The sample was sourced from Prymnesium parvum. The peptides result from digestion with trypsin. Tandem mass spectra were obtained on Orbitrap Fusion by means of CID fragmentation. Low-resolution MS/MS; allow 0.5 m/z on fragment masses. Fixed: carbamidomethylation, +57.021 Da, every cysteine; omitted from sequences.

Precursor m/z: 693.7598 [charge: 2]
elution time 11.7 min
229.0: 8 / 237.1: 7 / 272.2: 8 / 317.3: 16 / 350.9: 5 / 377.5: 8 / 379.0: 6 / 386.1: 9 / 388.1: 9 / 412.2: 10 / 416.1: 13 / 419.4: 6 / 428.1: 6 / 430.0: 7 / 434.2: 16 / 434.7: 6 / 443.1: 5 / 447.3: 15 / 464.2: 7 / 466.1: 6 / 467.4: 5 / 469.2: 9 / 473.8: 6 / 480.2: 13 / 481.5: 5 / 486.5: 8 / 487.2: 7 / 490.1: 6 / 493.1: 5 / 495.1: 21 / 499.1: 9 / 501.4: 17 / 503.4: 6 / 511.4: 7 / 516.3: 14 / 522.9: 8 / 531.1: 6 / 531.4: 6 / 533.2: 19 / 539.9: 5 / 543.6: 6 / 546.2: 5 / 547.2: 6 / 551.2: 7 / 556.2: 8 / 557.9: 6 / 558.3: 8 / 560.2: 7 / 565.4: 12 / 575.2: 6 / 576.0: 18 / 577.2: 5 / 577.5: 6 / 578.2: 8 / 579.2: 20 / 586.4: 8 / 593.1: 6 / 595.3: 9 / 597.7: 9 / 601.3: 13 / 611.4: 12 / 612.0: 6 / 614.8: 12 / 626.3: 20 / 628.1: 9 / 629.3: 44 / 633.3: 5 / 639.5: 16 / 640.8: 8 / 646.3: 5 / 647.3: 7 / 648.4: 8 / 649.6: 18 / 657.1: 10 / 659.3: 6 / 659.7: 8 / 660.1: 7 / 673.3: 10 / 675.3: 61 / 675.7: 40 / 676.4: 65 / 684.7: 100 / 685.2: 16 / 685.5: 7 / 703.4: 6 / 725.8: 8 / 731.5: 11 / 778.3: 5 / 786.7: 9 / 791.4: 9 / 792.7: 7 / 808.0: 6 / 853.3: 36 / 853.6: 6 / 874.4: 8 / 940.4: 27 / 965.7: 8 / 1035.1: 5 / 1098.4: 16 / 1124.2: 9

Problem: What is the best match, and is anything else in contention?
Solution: QCGTSCCTDAAR (confidence 99%)

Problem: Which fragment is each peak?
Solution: 684.7 -> precursor-18^2; 676.4 -> b6-18 or y6-17; 853.3 -> y7; 940.4 -> y8; 533.2 -> y5; 317.3 -> y3; 1098.4 -> y10; 447.3 -> b4; 516.3 -> b5-18 or y5-17; 272.2 -> b2-17

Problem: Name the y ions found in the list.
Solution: y3, y5, y7, y8 and y10.

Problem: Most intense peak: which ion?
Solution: At m/z 684.7: precursor-18^2, corresponding to the whole peptide after loss of water.

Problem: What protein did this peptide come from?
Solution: BIG2 domain-containing protein (AB1Y20_000466, A0AB34K5W1), residues 380 to 391.